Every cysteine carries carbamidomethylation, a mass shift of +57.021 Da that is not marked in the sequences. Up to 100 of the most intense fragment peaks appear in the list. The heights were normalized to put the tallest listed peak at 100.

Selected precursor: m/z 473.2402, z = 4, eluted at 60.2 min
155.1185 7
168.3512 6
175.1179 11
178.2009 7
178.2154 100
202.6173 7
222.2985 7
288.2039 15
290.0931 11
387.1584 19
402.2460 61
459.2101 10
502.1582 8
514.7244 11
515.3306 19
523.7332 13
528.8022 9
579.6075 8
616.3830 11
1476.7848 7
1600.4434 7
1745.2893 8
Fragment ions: y1 = 175.1179; y2 = 288.2039; y3 = 402.2460; y4 = 515.3306; y5 = 616.3830; b6^2 = 459.2101; b7^2 = 523.7332; b7-H2O^2 = 514.7244
Plausible peptides:
1) ERK(+114.04)EMEELDTLNIR, probability 0.99
PTMs: a diglycine remnant of ubiquitin on K3 | Elemental formula: C77H132N24O29S | Mass error: +0.2 ppm | Matched intensity: 42% | Cleavages seen: 7 of 13 | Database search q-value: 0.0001 | Protein match: DDB1- and CUL4-associated factor 6 (DCAF6, Q58WW2) | Order taken from the database: E1-E6, L8-D9

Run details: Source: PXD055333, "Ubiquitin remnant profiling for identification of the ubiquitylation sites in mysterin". Derived from Homo sapiens. Sample conditions: strain: HEK293T; material: cells; extract: K-ε-GG ubiquitin remnant peptide enrichment. Enzyme: trypsin. Data were collected with HCD fragmentation on Orbitrap Fusion Lumos.